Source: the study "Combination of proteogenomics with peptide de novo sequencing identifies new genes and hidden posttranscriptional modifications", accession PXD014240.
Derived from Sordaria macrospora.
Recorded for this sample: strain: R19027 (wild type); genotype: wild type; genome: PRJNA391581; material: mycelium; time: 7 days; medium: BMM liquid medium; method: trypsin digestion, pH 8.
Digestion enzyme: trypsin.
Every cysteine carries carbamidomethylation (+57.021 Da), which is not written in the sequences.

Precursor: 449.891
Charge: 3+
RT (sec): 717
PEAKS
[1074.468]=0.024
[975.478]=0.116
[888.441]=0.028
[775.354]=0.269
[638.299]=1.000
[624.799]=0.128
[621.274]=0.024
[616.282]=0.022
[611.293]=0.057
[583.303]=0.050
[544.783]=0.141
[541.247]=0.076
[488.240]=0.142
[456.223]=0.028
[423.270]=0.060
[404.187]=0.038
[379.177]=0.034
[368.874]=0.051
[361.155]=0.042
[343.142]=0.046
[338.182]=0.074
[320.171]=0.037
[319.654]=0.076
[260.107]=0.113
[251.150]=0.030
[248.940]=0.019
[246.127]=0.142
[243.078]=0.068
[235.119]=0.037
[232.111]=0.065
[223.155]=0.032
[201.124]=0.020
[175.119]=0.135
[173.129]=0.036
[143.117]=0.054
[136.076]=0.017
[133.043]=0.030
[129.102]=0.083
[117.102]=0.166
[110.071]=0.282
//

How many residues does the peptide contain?
Residue count: 11.

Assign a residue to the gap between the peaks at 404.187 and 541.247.
Taking the difference yields 137.060, in agreement with histidine (H), residue mass 137.059.

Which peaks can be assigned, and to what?
175.119  y(1) +R
404.187  y(3) +ND
541.247  y(4) +H
638.299  y(5) +P
319.654  y(5)^2
775.354  y(6) +H
888.441  y(7) +L
975.478  y(8) +S
488.240  y(8)^2
544.783  y(9)^2 +I
624.799  y(10)^2 +C
260.107  b(2) +VC
621.274  y(5)-NH3
379.177  y(6)-H2O^2
616.282  y(10)-NH3^2
232.111  a(2)
173.129  internal IS-CO
201.124  internal IS
223.155  internal LH-CO
235.119  internal HP
251.150  internal LH
320.171  internal SLH-H2O
338.182  internal SLH
343.142  internal CIS-H2O
361.155  internal CIS
110.071  H immonium
133.043  C(cam) immonium

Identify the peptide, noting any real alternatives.
VCISLHPHNDR, 99%

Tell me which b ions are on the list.
b2.

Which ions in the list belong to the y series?
y1, y3, y4, y5, y6, y7, y8, y9 and y10.